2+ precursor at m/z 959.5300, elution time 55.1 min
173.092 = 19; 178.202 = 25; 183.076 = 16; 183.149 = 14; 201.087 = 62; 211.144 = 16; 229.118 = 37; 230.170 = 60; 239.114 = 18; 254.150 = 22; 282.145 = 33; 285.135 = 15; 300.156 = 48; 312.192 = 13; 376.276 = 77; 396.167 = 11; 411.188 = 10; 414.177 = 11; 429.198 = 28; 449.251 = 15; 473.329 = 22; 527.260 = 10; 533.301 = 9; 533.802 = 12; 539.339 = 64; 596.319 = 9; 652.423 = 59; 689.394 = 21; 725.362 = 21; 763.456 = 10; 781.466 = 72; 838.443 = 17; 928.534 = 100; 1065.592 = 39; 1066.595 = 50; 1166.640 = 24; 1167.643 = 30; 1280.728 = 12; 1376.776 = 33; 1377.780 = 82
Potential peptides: {"EAVELPLTHFELYK[TMT6plex]": "99%"}
Modifications: a TMT 6/10/11-plex tag on K14; Calculated mass: 1917.0451 Da; Mass error: +0.2 ppm; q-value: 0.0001; Protein match: 26S proteasome regulatory subunit 6B (Psmc4, P54775); Protein positions: 179-192; Measured neutral mass: 1917.045 Da
Annotation: y5 928.534, y1 376.276, y4 781.466, y2 539.339, b2 201.087, cleaved tag 230.170, y3 652.423, y6 13C 1066.595, b3 300.156, y6 1065.592, internal VE 229.118, y9 1376.776, b3-18 282.145, y7 13C 1167.643, b4 429.198, y7 1166.640, internal PLTHFE 725.362, a2 173.092, internal TH 239.114, b2-18 183.076, internal LP 211.144, internal HF 285.135, internal PLTH 449.251, internal LP-28 183.149, internal PLT 312.192, internal HFE-18 396.167, internal HFE 414.177, internal HFEL 527.260, b4-18 411.188, y4-18 763.456, internal PLTHF 596.319

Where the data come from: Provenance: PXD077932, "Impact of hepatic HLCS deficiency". The sample comes from Mus musculus. Sample conditions: run type: fraction series; material: liver; genotype: Hlcs floxed; time: 24 h fasted; tmt mix: eGFP-injected control and iCre-injected Hlcs liver knockout; fraction: 1. Protease for the digest: trypsin. The fragmentation method was HCD, and the measurements were made on Orbitrap Fusion Lumos.